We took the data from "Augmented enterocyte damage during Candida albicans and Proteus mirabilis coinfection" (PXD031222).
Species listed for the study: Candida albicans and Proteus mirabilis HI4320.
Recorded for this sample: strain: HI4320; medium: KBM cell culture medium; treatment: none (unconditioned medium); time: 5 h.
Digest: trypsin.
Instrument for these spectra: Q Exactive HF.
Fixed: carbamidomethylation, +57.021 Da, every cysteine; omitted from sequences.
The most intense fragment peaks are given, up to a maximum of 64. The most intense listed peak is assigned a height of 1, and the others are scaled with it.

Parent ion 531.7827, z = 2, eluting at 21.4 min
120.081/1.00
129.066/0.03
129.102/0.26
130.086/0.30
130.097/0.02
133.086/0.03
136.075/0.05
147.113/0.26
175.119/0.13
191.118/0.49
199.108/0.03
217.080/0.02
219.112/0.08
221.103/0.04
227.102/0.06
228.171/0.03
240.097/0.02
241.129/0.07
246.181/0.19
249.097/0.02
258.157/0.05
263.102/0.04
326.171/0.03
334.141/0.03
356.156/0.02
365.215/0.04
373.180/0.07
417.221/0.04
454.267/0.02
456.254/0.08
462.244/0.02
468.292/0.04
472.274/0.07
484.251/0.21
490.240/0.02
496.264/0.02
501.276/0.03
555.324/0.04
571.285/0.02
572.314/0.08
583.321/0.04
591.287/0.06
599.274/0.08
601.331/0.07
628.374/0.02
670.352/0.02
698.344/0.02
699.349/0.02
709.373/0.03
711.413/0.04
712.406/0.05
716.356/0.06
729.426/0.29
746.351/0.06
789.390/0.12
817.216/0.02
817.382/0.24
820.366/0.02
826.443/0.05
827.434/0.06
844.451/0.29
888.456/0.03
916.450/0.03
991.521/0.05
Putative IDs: {"AFDTRPEVK": "99%"}
PTMs: none
Elemental formula: C47H75N13O15
Mass error: +0.3 ppm
Share of listed intensity explained: 77%
Bond coverage: 7 of 8
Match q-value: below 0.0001
Source protein: NAD(P) transhydrogenase subunit alpha (pntA, B4ETT0)
Protein positions: 193-201
Fragment assignments: 120.081 = imm(F), 129.102 = y1-H2O, 130.086 = y1-NH3, 147.113 = y1, 191.118 = a2, 199.108 = internal-PE-CO, 217.080 = internal-DT, 219.112 = b2, 227.102 = internal-PE, 228.171 = y2-H2O, 246.181 = y2, 258.157 = internal-TR, 263.102 = internal-FD, 326.171 = internal-PEV, 334.141 = b3, 365.215 = y6++, 373.180 = internal-DTR, 454.267 = y4-H2O, 472.274 = y4, 484.251 = internal-TRPE, 496.264 = y8++, 591.287 = b5, 628.374 = y5, 711.413 = y6-H2O, 729.426 = y6, 789.390 = a7, 817.382 = b7, 826.443 = y7-H2O, 844.451 = y7, 888.456 = a8, 916.450 = b8, 991.521 = y8